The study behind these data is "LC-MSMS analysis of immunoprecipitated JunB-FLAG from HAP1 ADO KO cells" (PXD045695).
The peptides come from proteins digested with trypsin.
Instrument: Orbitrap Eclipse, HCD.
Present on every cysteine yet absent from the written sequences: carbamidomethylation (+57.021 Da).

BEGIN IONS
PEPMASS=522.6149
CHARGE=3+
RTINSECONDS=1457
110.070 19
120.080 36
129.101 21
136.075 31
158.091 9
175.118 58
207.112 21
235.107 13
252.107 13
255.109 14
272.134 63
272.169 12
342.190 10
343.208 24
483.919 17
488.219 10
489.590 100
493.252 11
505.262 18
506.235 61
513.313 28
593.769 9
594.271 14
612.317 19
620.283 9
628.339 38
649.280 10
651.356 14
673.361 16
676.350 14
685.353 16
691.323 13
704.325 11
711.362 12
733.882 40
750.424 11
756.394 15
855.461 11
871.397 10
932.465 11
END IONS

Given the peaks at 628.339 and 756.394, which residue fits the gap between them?
The residue mass of glutamine (Q) is 128.059, which matches the gap of 128.055.

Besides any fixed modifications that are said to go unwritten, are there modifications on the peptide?
No modifications to list.

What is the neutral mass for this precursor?
M = (m/z − 1.00728) × 3 = 1564.823 Da.

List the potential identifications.
VPEQKEVQDGIAPR
Confidence: 0.99

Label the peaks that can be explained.
175.118 = y1, 272.169 = y2, 343.208 = y3, 513.313 = y5, 628.339 = y6, 756.394 = y7, 855.461 = y8, 685.353 = y12++, 733.882 = y13++, 489.590 = y13+++, 711.362 = b6, 612.317 = b11++, 158.091 = y1-NH3, 676.350 = y12-H2O++